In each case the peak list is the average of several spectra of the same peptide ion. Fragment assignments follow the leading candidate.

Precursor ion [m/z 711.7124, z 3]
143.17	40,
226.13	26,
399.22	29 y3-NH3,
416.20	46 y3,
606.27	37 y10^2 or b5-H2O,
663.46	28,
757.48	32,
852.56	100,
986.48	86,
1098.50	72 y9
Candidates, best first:
1) SYPIYIGAGLLDEPDLLQR (prob. 60%)
2) something unlisted (prob. 40%)

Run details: Species of origin: Zea mays. Fragmentation: HCD. Expect fragment mass errors of up to 0.5 m/z.